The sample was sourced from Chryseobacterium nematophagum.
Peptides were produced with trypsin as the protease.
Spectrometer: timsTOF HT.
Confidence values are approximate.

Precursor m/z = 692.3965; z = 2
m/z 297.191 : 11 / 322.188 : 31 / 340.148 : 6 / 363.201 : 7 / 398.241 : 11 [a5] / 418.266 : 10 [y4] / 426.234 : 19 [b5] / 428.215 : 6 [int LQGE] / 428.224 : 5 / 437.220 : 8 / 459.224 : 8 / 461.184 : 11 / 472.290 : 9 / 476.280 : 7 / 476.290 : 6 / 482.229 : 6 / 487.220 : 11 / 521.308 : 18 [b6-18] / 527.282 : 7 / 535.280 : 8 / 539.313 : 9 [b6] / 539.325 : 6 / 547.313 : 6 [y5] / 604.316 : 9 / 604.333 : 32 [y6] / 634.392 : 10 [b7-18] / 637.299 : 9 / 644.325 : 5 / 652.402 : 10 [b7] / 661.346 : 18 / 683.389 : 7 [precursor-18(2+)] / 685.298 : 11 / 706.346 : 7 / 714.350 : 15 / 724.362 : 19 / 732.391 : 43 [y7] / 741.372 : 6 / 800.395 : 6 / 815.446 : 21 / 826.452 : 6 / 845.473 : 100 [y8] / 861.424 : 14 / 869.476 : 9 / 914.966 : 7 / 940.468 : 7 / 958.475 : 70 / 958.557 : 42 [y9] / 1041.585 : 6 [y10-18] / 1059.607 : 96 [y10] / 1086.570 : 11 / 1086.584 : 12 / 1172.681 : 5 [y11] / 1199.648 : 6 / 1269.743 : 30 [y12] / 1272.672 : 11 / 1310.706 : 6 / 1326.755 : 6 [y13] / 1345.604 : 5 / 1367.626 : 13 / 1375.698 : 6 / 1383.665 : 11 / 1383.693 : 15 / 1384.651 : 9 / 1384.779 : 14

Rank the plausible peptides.
GGPITILQGELSAK
Confidence: 0.99
Lower-ranked matches: -

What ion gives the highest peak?
At m/z 845.473 the ion is y8, which denotes the last 8 residues (LQGELSAK), charge 1+.